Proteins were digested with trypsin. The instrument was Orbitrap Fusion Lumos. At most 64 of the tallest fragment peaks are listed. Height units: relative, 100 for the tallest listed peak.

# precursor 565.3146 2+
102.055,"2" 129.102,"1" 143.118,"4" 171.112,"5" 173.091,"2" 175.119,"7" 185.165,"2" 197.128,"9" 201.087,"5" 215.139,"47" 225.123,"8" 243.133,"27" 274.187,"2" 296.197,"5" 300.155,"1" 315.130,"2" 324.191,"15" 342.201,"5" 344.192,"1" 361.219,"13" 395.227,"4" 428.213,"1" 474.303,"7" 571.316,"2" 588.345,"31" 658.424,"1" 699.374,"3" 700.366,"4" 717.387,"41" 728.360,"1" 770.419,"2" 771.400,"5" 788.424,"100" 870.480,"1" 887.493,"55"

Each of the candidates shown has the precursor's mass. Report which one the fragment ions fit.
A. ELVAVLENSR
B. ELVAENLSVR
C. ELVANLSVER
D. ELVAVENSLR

B
Count the b and y ions that match: 6 for A, 10 for B, 6 for C and 6 for D.

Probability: 99%
Labelled peaks: [(102.055, "a1"), (143.118, "internal-VA-CO"), (171.112, "internal-VA"), (173.091, "internal-AE-CO"), (175.119, "y1"), (201.087, "internal-AE"), (215.139, "a2"), (225.123, "b2-H2O"), (243.133, "b2"), (274.187, "y2"), (300.155, "internal-VAE"), (315.130, "internal-AEN"), (324.191, "b3-H2O"), (342.201, "b3"), (344.192, "y3-NH3"), (361.219, "y3"), (395.227, "b4-H2O"), (428.213, "internal-AENL"), (474.303, "y4"), (571.316, "y5-NH3"), (588.345, "y5"), (699.374, "y6-H2O"), (700.366, "y6-NH3"), (717.387, "y6"), (770.419, "y7-H2O"), (771.400, "y7-NH3"), (788.424, "y7"), (887.493, "y8")]